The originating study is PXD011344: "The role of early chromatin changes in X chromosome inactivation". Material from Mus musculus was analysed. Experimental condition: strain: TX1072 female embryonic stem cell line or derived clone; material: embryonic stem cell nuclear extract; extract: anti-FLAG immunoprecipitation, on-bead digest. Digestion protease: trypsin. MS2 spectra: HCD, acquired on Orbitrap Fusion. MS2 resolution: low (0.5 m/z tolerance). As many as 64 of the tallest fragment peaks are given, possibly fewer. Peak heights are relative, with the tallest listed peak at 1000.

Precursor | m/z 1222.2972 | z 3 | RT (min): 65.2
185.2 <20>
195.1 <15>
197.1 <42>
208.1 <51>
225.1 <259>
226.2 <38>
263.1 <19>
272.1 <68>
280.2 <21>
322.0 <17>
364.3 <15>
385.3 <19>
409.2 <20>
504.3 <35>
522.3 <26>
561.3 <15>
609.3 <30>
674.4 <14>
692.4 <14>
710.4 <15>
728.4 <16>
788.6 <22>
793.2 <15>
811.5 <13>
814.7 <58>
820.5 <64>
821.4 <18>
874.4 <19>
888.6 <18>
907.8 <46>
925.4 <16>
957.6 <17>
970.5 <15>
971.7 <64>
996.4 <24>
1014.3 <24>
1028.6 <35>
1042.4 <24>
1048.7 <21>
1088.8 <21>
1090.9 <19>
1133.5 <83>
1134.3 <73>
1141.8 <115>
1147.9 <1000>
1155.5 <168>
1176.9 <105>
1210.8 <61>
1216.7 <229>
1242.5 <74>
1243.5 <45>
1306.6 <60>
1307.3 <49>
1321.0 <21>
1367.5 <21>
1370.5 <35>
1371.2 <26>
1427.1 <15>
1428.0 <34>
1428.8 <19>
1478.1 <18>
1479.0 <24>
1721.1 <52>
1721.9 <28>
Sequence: SHPSLSTTNQQMSPIIQ(deam)SVGSTSSSPALLGIREPR (confidence 40%); else SHPSLSTTNQQMSPIIQSVGSTSSSPALLGIREPR with an M+1 precursor (confidence 35%)
Ion assignments (top candidate): 1147.9 y33^3+; 225.1 b2; 1216.7 precursor-H2O^3+; 1141.8 y33-H2O^3+ or b22^2+; 1242.5 y24^2+; 272.1 y2; 1306.6 y25^2+; 814.7 y16^2+; 1721.1 y33^2+; 907.8 y18^2+; 197.1 a2; 504.3 b5-H2O; 1028.6 y20^2+; 1428.0 y27^2+; 609.3 b6; 522.3 b5; 1321.0 b26^2+; 409.2 b4